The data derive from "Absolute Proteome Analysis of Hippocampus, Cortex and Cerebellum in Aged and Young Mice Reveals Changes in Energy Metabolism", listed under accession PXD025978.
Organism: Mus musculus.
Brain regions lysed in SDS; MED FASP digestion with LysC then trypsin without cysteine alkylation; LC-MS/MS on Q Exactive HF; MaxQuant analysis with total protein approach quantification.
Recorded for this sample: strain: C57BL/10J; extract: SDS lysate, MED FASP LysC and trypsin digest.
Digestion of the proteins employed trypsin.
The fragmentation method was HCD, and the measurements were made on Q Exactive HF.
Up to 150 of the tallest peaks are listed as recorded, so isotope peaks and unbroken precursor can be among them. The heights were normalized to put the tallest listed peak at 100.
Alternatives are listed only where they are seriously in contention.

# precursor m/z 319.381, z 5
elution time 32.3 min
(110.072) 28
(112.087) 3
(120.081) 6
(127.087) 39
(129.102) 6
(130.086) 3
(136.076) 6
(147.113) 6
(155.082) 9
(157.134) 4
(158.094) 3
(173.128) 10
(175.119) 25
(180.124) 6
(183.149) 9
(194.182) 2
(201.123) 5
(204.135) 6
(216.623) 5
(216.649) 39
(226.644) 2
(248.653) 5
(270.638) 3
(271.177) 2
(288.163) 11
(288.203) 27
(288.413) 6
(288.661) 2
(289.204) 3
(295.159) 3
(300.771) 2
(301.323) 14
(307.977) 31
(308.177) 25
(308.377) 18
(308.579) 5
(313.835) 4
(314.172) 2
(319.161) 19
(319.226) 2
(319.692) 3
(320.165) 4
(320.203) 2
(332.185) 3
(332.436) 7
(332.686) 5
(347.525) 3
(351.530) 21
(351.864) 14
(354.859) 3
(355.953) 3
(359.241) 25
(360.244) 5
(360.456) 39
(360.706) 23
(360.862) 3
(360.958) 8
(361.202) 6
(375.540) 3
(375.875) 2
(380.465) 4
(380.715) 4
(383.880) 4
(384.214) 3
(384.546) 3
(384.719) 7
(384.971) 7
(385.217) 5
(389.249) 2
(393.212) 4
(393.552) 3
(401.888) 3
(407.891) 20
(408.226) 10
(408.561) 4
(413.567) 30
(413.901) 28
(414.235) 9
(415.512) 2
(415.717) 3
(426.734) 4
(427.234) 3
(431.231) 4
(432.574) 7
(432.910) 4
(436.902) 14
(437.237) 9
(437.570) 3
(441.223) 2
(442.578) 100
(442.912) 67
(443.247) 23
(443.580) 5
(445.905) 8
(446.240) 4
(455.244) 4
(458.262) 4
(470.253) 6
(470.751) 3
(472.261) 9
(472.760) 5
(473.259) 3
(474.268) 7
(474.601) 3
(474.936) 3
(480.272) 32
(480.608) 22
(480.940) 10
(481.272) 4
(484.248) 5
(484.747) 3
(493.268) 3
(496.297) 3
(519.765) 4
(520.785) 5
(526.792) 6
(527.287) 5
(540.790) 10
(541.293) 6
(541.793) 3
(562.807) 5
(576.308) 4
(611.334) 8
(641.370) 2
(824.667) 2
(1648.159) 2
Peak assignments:
175.12	y1 +R
288.20	y2 +L
359.24	y3 +A
180.12	y3++
496.30	y4 +H
248.65	y4++
493.27	y8++
413.57	y10+++ +PR
442.58	y11+++ +S
480.27	y12+++ +L
307.98	y13^5 +P
155.08	b2 +GP
158.09	y1-NH3
271.18	y2-NH3
562.81	y9-NH3++
611.33	y10-NH3++
127.09	a2
173.13	internal LS-CO
201.12	internal LS
110.07	Imm-H
112.09	Imm-R-NH3
120.08	Imm-F
289.20	y2 isotope
308.18	y13^5 isotope
308.38	y13^5 2nd isotope
308.58	y13^5 3rd isotope
360.24	y3 isotope
413.90	y10+++ isotope
414.24	y10+++ 2nd isotope
442.91	y11+++ isotope
443.25	y11+++ 2nd isotope
443.58	y11+++ 3rd isotope
480.61	y12+++ isotope
480.94	y12+++ 2nd isotope
481.27	y12+++ 3rd isotope
Likeliest peptide: GPLSPRFRGEHALR, firm, 99%
Modified residues: none | Molecular formula: C70H113N25O18 | Calculated mass: 1591.8695 Da | Matched intensity: 53% | Bond coverage: 9 of 13 | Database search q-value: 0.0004 | Taxon: Mus musculus | Observed mass: 1591.869 Da | Stretches of unproven order: P5-R6, F7-E10